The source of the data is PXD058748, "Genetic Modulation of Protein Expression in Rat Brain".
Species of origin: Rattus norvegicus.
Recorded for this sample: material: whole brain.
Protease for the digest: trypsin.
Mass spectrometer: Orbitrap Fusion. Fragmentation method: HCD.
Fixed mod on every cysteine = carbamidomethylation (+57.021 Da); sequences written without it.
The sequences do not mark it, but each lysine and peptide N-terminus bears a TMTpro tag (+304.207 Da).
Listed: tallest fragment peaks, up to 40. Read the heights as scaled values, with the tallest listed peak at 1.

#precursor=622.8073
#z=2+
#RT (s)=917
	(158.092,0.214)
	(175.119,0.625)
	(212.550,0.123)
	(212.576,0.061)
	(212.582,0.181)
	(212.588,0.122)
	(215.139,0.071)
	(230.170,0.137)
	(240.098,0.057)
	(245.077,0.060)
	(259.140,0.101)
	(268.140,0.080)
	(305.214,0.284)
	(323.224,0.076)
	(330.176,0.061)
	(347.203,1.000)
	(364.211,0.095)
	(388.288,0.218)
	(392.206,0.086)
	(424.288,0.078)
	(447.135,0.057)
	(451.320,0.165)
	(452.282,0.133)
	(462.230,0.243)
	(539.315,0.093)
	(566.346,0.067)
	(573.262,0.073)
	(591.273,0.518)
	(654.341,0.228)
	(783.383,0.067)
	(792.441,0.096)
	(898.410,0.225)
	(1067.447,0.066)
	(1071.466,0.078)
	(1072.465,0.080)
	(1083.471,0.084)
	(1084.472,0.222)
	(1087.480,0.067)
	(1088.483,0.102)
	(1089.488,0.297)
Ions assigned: {"y3": 347.20, "y1": 175.12, "y5": 591.27, "intact tag": 305.21, "y4": 462.23, "b3": 654.34, "b5": 898.41, "y1-NH3": 158.09, "b1": 452.28, "y2-NH3": 259.14, "b2": 539.32, "a1": 424.29, "y5-H2O": 573.26, "b4": 783.38, "y3-NH3": 330.18, "int(DE)": 245.08, "int(SDED)": 447.14}
Proposed peptide: FSDEDATR
Confidence: almost certain
Formula: C46[13C]7H82N12[15N]2O20
Theoretical neutral mass: 1243.6005 Da
Matched intensity: 61%
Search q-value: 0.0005
From protein: Double cortin and calcium/calmodulin-dependent protein kinase-like 1, isoform CRA_a (Dcamkl1, A6JVF5)
Location: 290-297
Taxon: Rattus norvegicus
Order not fixed by the main ion series: A6-T7